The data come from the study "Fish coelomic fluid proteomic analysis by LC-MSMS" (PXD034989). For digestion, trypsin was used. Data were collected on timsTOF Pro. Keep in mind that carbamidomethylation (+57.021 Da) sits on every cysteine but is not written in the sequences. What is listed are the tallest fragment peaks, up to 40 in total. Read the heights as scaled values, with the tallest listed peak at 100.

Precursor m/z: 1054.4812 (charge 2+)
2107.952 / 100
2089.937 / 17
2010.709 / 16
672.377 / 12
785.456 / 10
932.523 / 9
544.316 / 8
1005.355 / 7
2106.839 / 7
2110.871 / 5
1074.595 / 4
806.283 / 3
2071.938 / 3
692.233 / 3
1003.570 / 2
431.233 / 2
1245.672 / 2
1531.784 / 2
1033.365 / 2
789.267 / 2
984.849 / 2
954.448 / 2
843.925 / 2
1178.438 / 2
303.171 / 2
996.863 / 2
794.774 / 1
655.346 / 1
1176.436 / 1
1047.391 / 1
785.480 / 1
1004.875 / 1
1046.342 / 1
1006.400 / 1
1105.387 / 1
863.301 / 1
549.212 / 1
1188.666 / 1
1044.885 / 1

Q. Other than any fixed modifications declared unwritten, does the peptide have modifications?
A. Negative.

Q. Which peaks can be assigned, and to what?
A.
y3+ 431.233
y4+ 544.316
y5+ 672.377
y6+ 785.456
y7+ 932.523
y8+ 1003.570
y9+ 1074.595
y10+ 1188.666
y11+ 1245.672
y14+ 1531.784
b7+ 692.233
b8+ 806.283
b9+ 863.301
b12+ 1105.387
b13+ 1176.436
y5-NH3+ 655.346
y16-NH3++ 843.925
b8-NH3+ 789.267
precursor+ 2107.952

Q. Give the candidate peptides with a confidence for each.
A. SDSDTADNGGNAAFLQLQQR (99%)

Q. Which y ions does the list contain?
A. y3, y4, y5, y6, y7, y8, y9, y10, y11 and y14.

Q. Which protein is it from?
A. Collagen alpha-2(VIII) chain-like (LOC116053271, A0A8C9X2H0, Sander lucioperca), residues 203 to 222.

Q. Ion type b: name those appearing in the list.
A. b7, b8, b9, b12 and b13.